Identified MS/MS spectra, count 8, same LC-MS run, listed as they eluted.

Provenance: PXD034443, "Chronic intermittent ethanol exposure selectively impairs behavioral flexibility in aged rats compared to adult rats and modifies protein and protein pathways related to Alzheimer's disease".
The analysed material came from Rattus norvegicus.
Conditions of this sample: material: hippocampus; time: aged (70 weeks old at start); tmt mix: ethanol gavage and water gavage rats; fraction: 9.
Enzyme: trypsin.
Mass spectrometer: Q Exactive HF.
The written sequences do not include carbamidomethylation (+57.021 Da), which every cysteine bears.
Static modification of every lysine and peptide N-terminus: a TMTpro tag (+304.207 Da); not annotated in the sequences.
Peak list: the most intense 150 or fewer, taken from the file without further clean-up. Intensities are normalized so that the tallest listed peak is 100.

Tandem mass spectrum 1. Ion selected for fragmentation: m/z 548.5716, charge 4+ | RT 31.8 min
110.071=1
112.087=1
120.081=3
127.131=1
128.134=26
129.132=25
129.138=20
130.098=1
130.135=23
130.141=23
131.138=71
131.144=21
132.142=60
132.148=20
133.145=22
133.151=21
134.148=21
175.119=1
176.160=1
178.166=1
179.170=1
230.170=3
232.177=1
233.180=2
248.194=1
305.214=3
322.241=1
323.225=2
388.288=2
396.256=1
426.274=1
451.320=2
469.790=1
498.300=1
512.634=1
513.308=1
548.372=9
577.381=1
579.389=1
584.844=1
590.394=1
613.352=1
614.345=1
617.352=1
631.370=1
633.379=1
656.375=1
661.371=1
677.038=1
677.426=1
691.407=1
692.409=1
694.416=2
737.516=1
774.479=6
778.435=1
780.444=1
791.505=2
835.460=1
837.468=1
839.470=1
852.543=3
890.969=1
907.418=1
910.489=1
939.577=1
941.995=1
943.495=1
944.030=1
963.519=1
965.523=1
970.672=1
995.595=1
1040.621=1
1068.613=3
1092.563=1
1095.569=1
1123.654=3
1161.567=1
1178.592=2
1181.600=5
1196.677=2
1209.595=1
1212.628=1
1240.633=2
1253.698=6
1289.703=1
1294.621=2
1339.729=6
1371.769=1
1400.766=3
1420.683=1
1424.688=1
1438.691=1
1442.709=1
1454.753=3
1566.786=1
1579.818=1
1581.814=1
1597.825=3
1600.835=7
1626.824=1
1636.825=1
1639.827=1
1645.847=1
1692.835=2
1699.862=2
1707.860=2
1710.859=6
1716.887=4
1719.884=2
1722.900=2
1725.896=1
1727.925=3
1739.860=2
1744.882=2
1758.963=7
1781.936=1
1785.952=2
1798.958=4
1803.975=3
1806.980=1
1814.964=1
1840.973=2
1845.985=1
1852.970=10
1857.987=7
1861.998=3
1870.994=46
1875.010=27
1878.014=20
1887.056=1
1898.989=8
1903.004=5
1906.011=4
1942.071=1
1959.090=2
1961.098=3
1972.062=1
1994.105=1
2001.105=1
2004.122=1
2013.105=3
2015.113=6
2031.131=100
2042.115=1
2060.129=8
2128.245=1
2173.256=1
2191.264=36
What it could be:
- KDSEQGFPSRK (prob. 90%)
Monoisotopic mass: 2190.2579 Da | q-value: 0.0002 | Order not fixed by the main ion series: P8-R10
Ions assigned: 131.138 reporter ion | 132.142 reporter ion | 2191.264 p | 128.134 reporter ion | 129.132 reporter ion | 130.141 reporter ion | 130.135 reporter ion | 133.145 reporter ion | 133.151 reporter ion | 134.148 reporter ion | 131.144 reporter ion | 129.138 reporter ion | 132.148 reporter ion | 1339.729 y9 | 1253.698 b6 | 774.479 y4-NH3 | 1123.654 y7 | 305.214 intact tag | 120.081 imm(F) | 852.543 b2 | 1454.753 y10 | 1068.613 b4 | 1400.766 b7 | 451.320 y1 | 1196.677 b5 | 791.505 y4 | 995.595 y6 | 939.577 b3 | 677.426 y3-NH3 | 590.394 y2-NH3 | 737.516 b1 | 396.256 y4++ | 1040.621 a4 | 127.131 reporter ion | 469.790 y5++ | 498.300 y6++ | 112.087 imm(R-NH3)

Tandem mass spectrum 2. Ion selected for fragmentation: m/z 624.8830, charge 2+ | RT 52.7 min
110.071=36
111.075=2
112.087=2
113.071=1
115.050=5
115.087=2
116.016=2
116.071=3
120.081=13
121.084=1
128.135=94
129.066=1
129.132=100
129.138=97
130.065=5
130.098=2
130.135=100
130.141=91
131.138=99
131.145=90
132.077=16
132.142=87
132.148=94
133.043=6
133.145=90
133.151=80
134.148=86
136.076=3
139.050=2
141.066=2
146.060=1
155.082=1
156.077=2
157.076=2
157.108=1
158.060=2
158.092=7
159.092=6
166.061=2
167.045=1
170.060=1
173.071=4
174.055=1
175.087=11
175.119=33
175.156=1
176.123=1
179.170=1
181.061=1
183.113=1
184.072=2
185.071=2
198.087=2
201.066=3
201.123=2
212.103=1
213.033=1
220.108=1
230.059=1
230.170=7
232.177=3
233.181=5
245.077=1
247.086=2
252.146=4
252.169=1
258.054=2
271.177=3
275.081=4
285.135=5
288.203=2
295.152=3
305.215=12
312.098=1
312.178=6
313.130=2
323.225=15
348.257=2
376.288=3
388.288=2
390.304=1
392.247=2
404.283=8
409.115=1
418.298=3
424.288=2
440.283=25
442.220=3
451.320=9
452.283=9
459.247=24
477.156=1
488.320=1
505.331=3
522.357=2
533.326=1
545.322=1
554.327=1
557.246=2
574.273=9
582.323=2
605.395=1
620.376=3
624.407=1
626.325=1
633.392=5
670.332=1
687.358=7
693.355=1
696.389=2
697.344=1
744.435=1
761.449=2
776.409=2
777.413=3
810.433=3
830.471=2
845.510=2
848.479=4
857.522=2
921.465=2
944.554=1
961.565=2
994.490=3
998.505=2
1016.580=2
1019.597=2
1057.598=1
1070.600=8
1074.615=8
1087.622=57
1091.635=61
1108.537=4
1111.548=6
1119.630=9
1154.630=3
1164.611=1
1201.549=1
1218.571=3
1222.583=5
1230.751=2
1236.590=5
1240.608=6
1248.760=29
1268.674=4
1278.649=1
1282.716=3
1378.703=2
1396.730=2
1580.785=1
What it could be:
- SLQQSLLR (prob. 90%)
Monoisotopic mass: 1247.7522 Da | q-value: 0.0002 | Order not fixed by the main ion series: none
Ions assigned: 130.135 reporter ion | 129.132 reporter ion | 131.138 reporter ion | 129.138 reporter ion | 128.135 reporter ion | 132.148 reporter ion | 130.141 reporter ion | 133.145 reporter ion | 131.145 reporter ion | 132.142 reporter ion | 134.148 reporter ion | 133.151 reporter ion | 175.119 y1 | 1248.760 p | 305.215 intact tag | 158.092 y1-NH3 | 633.392 b3 | 848.479 b5 | 505.331 b2 | 271.177 y2-NH3 | 392.247 b1 | 112.087 imm(R-NH3) | 761.449 b4 | 830.471 b5-H2O | 857.522 y7 | 961.565 b6 | 288.203 y2 | 176.123 y1 isotope | 488.320 y4 | 157.108 y1-H2O | 744.435 y6 | 605.395 a3

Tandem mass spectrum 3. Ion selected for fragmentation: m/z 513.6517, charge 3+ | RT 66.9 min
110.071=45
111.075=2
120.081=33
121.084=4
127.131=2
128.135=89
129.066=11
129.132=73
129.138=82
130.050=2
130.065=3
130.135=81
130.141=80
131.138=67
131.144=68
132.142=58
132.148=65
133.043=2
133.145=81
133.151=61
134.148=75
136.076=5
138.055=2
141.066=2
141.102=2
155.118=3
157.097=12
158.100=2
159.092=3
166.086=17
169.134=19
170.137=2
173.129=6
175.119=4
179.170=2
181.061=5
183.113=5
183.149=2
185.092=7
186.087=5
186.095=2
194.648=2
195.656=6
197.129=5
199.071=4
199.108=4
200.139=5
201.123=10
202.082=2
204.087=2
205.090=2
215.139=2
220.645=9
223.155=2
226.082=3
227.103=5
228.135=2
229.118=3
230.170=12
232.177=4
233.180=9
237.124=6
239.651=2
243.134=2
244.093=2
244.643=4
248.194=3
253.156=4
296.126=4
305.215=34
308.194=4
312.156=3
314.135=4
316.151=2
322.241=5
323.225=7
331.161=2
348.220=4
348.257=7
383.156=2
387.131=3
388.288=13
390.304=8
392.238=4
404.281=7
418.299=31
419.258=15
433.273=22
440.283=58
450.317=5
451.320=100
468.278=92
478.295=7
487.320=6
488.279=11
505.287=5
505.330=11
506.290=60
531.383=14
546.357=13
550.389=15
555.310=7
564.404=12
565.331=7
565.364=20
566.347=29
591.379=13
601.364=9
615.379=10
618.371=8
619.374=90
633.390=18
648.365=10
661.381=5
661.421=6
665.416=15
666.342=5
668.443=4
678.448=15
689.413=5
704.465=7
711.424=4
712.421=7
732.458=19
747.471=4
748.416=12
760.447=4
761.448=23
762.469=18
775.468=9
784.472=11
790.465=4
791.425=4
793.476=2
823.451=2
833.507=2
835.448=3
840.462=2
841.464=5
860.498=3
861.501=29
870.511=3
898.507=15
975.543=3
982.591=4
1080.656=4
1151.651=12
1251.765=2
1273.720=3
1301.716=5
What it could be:
- ISNLENLK (prob. 99%)
Monoisotopic mass: 1537.9325 Da | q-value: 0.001 | Order not fixed by the main ion series: none
Ions assigned: 451.320 y1 | 619.374 b3 | 128.135 reporter ion | 129.138 reporter ion | 130.135 reporter ion | 133.145 reporter ion | 130.141 reporter ion | 134.148 reporter ion | 129.132 reporter ion | 131.144 reporter ion | 131.138 reporter ion | 132.148 reporter ion | 133.151 reporter ion | 132.142 reporter ion | 305.215 intact tag | 418.299 b1 | 861.501 b5 | 732.458 b4 | 678.448 y3 | 591.379 a3 | 564.404 y2 | 505.330 b2 | 601.364 b3-H2O | 390.304 a1 | 704.465 a4 | 487.320 b2-H2O | 661.421 y3-NH3 | 790.465 y4-NH3 | 975.543 b6 | 833.507 a5 | 127.131 reporter ion

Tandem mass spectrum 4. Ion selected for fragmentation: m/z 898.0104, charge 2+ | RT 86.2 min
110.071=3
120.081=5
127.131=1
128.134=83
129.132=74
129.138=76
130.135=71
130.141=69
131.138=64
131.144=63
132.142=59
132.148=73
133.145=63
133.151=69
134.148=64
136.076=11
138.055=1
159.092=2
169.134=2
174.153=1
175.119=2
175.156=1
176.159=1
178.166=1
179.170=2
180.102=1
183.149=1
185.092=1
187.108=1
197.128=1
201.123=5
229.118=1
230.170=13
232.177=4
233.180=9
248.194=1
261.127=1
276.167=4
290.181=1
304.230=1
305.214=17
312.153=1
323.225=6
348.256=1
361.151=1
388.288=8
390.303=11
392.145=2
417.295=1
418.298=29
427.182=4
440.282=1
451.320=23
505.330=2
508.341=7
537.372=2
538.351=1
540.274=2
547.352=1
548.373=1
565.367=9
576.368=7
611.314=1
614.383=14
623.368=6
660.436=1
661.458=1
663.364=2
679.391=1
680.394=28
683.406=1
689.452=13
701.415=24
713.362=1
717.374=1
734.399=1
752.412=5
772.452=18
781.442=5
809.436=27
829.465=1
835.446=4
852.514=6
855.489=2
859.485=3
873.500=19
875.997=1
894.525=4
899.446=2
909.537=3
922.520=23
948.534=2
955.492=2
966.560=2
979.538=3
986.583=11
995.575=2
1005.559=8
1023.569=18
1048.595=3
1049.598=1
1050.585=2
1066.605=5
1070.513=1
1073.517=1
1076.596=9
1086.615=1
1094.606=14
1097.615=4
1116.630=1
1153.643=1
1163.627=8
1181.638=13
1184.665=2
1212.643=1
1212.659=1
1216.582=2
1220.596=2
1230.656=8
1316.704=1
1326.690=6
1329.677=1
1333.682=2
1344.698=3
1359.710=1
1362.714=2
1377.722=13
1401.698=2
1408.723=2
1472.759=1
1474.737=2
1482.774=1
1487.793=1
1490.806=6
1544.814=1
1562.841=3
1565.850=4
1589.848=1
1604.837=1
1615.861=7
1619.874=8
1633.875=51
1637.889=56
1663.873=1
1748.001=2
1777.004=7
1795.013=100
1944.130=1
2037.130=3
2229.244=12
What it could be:
- LFDELTASYK (prob. 99%)
Monoisotopic mass: 1794.0060 Da | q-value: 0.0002 | Order not fixed by the main ion series: none
Ions assigned: 1795.013 p | 128.134 reporter ion | 129.138 reporter ion | 129.132 reporter ion | 132.148 reporter ion | 130.135 reporter ion | 133.151 reporter ion | 130.141 reporter ion | 134.148 reporter ion | 131.138 reporter ion | 133.145 reporter ion | 131.144 reporter ion | 132.142 reporter ion | 418.298 b1 | 680.394 b3 | 809.436 b4 | 701.415 y3 | 451.320 y1 | 922.520 b5 | 873.500 y5 | 1023.569 b6 | 772.452 y4 | 305.214 intact tag | 1094.606 b7 | 614.383 y2 | 1377.722 y9 | 1181.638 b8 | 390.303 a1 | 136.076 imm(Y) | 986.583 y6 | 565.367 b2 | 1076.596 b7-H2O | 1230.656 y8 | 1005.559 b6-H2O | 1163.627 b8-H2O | 1326.690 b9-H2O | 781.442 a4 | 120.081 imm(F) | 1066.605 a7 | 894.525 a5 | 1097.615 y7-H2O | 1344.698 b9 | 995.575 a6 | 537.372 a2 | 855.489 y5-H2O | 392.145 FDE internal | 1316.704 a9 | 547.352 b2-H2O | 1212.643 y8-H2O | 127.131 reporter ion | 1153.643 a8 | 1359.710 y9-H2O | 683.406 y3-H2O

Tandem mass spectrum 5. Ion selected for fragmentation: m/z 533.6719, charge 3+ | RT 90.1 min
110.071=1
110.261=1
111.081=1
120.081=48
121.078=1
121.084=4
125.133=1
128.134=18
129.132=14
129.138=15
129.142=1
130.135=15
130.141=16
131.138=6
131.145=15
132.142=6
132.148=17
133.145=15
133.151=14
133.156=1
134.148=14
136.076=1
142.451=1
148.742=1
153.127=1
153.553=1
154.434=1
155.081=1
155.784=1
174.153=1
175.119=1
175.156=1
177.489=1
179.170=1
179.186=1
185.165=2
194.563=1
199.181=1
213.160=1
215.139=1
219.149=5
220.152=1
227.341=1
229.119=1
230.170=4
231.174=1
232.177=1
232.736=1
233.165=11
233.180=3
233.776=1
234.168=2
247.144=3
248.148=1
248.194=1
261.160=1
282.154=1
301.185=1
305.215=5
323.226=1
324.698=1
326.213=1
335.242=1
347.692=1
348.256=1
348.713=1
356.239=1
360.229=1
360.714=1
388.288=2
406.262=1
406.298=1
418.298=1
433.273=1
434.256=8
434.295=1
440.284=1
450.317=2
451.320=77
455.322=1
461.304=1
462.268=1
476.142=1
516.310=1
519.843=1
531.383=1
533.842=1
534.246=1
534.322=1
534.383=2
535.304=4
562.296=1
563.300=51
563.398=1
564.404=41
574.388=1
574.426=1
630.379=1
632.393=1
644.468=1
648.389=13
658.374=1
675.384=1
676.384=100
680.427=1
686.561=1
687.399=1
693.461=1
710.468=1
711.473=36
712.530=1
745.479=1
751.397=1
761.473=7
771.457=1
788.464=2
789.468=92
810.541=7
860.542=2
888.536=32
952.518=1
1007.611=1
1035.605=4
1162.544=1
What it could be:
- EEILVFIK (prob. 99%)
Monoisotopic mass: 1597.9940 Da | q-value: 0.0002 | Order not fixed by the main ion series: none
Ions assigned: 676.384 b3 | 789.468 b4 | 451.320 y1 | 563.300 b2 | 120.081 imm(F) | 564.404 y2 | 711.473 y3 | 888.536 b5 | 128.134 reporter ion | 132.148 reporter ion | 130.141 reporter ion | 133.145 reporter ion | 129.138 reporter ion | 130.135 reporter ion | 131.145 reporter ion | 134.148 reporter ion | 129.132 reporter ion | 133.151 reporter ion | 648.389 a3 | 233.165 FI-CO internal | 434.256 b1 | 810.541 y4 | 761.473 a4 | 131.138 reporter ion | 132.142 reporter ion | 219.149 VF-CO internal | 305.215 intact tag | 121.084 imm(F) isotope | 535.304 a2 | 1035.605 b6 | 247.144 VF internal | 860.542 a5 | 185.165 LV-CO internal | 234.168 FI-CO internal isotope | 261.160 FI internal | 406.262 a1 | 1007.611 a6 | 213.160 LV internal | 771.457 b4-H2O | 658.374 b3-H2O | 693.461 y3-H2O | 434.295 y1-NH3 | 220.152 VF-CO internal isotope | 129.142 reporter ion | 248.148 VF internal isotope | 356.239 y3++ | 360.229 LVF internal | 133.156 reporter ion

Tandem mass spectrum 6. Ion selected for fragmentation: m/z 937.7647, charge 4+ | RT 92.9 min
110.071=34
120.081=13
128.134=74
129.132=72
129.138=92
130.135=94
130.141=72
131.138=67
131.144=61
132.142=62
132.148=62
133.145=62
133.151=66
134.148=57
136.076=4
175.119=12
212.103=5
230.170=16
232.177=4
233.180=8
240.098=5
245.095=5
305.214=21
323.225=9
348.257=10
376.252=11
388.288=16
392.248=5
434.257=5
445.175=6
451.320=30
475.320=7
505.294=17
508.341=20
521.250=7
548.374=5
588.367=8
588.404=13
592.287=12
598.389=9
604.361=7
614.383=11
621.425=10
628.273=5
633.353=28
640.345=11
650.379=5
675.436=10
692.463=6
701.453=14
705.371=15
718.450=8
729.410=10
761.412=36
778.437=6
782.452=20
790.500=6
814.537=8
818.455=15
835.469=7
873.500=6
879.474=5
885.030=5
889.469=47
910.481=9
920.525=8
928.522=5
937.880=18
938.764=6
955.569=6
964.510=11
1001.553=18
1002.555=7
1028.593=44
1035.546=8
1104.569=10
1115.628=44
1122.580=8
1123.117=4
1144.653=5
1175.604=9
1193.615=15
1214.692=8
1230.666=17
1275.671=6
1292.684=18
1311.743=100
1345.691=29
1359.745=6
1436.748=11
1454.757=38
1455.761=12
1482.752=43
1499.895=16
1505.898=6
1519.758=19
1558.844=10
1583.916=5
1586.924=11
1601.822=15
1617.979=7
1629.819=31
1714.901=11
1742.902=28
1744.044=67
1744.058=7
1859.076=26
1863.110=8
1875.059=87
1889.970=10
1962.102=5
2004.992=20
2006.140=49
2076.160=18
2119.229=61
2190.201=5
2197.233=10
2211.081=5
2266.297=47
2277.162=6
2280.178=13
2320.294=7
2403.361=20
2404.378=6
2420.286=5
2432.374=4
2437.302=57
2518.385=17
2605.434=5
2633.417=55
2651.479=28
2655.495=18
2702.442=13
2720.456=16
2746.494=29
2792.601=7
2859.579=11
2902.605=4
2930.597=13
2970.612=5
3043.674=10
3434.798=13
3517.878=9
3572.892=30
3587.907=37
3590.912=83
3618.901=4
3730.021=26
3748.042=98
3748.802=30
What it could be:
- SPVIIDNTNTQAWEMKPYVEMAIGK (prob. 90%)
Monoisotopic mass: 3747.0197 Da | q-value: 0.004 | Order not fixed by the main ion series: P2-V3, D6-T8, N9-T10, Q11-A12, W13-E14, P17-M21
Ions assigned: 1311.743 y9 | 3748.042 p | 130.135 reporter ion | 129.138 reporter ion | 1875.059 y11 | 128.134 reporter ion | 129.132 reporter ion | 130.141 reporter ion | 1744.044 y10 | 131.138 reporter ion | 133.151 reporter ion | 132.148 reporter ion | 133.145 reporter ion | 132.142 reporter ion | 131.144 reporter ion | 134.148 reporter ion | 2437.302 b16 | 1454.757 b20-NH3++ | 451.320 y1 | 305.214 intact tag | 508.341 y2 | 2004.992 b15 | 701.453 b4 | 1558.844 b12 | 675.436 y4-NH3 | 621.425 y3 | 588.367 b3 | 814.537 b5 | 692.463 y4 | 1359.745 b10 | 1144.653 b8 | 879.474 WEMK internal | 392.248 b1 | 2190.201 y13 | 136.076 imm(Y)

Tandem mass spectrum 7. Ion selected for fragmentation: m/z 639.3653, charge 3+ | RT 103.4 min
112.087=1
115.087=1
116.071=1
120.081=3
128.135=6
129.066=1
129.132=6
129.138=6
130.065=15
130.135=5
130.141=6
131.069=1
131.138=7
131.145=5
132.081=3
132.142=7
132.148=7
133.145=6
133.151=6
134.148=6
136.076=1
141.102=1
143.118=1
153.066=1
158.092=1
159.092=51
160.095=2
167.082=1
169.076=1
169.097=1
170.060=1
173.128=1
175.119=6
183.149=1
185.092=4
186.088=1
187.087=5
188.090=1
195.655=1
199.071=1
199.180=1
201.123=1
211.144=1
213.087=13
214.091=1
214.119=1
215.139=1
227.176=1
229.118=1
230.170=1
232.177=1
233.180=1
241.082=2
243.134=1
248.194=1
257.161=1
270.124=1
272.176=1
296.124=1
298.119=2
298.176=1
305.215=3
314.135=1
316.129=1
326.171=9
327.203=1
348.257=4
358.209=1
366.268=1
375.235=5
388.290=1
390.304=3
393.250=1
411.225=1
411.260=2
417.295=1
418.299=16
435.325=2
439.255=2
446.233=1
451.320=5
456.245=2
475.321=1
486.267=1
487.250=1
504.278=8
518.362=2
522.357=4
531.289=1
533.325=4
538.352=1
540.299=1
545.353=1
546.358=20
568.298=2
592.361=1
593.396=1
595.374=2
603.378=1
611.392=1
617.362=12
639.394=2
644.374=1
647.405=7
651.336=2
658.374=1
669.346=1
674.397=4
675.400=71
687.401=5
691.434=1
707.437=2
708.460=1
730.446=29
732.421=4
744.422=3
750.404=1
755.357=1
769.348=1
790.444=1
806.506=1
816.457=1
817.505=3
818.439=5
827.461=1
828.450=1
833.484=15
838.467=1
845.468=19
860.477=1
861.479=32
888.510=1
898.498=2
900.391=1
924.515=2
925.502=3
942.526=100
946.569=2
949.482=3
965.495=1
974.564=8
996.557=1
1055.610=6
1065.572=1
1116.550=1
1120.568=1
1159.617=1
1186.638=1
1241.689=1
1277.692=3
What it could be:
- LQEWLPDLLETVR (prob. 99%)
Monoisotopic mass: 1915.0740 Da | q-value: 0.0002 | Order not fixed by the main ion series: T11-V12
Ions assigned: 942.526 y8 | 675.400 b3 | 159.092 imm(W) | 861.479 b4 | 730.446 y6 | 546.358 b2 | 845.468 y7 | 418.299 b1 | 833.484 a4 | 213.087 PD internal | 617.362 y5 | 326.171 LPD internal | 974.564 b5 | 504.278 y4 | 647.405 a3 | 132.142 reporter ion | 131.138 reporter ion | 132.148 reporter ion | 175.119 y1 | 129.138 reporter ion | 133.145 reporter ion | 130.141 reporter ion | 128.135 reporter ion | 129.132 reporter ion | 133.151 reporter ion | 1055.610 y9 | 134.148 reporter ion | 130.135 reporter ion | 131.145 reporter ion | 375.235 y3 | 185.092 PD-CO internal | 305.215 intact tag | 390.304 a1 | 925.502 y8-NH3 | 924.515 y8-H2O | 160.095 imm(W) isotope | 439.255 LPDL internal | 946.569 a5 | 568.298 PDLLE internal | 298.119 EW-H2O internal | 518.362 a2 | 243.134 LE internal | 158.092 y1-NH3 | 183.149 LP-CO internal | 669.346 PDLLET internal | 828.450 y7-NH3 | 201.123 TV internal | 1241.689 y10 | 658.374 b3-NH3 | 257.161 y2-NH3 | 486.267 y4-H2O | 358.209 y3-NH3 | 173.128 TV-CO internal | 316.129 EW internal | 211.144 LP internal | 227.176 LL internal | 827.461 y7-H2O | 214.091 PD internal isotope | 487.250 y4-NH3 | 199.180 LL-CO internal | 229.118 DL internal | 215.139 LE-CO internal | 112.087 imm(R-NH3) | 1186.638 b7

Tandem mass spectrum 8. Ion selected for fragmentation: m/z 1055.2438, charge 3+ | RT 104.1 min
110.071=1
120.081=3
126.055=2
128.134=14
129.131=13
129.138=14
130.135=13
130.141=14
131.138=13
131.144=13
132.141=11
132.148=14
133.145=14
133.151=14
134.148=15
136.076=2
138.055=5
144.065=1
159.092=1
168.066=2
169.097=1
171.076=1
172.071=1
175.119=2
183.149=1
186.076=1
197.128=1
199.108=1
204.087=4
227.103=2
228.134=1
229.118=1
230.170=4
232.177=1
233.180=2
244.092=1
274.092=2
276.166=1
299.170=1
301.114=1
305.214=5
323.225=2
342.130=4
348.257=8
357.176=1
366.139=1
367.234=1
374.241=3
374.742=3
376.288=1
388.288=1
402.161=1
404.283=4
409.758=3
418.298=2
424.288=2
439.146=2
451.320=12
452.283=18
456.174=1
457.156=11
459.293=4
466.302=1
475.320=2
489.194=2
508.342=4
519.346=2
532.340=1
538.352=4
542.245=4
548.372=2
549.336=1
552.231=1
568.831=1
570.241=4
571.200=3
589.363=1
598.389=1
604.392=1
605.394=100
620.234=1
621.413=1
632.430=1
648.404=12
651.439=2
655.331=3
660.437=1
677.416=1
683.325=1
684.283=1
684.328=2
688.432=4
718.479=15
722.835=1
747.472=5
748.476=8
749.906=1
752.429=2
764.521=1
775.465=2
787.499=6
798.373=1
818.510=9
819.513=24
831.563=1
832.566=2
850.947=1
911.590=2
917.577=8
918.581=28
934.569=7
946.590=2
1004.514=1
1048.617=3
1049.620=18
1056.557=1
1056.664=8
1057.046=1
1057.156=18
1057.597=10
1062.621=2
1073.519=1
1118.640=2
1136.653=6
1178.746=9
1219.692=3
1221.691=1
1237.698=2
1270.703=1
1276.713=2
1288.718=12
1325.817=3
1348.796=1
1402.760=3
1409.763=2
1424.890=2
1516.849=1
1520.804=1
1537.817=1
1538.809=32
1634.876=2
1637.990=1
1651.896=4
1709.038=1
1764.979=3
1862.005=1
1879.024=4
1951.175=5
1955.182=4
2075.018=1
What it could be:
- FPVVAVMSTGNELLNPEDDLLPGK (prob. 90%)
Monoisotopic mass: 3162.7132 Da | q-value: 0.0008 | Order not fixed by the main ion series: S8-D18
Ions assigned: 605.394 y3 | 452.283 b1 | 718.479 y4 | 134.148 reporter ion | 128.134 reporter ion | 129.138 reporter ion | 130.141 reporter ion | 133.145 reporter ion | 132.148 reporter ion | 133.151 reporter ion | 129.131 reporter ion | 131.144 reporter ion | 130.135 reporter ion | 131.138 reporter ion | 451.320 y1 | 648.404 b3 | 132.141 reporter ion | 457.156 PEDD internal | 818.510 b5 | 917.577 b6 | 747.472 b4 | 305.214 intact tag | 570.241 PEDDL internal | 508.342 y2 | 342.130 PED internal | 1048.617 b7 | 120.081 imm(F) | 424.288 a1 | 946.590 y6 | 367.234 PVVA internal | 456.174 NPED internal | 301.114 GNE internal | 683.325 PEDDLL internal | 549.336 b2 | 402.161 TGNE internal | 831.563 y5 | 357.176 NEL internal | 466.302 PVVAV internal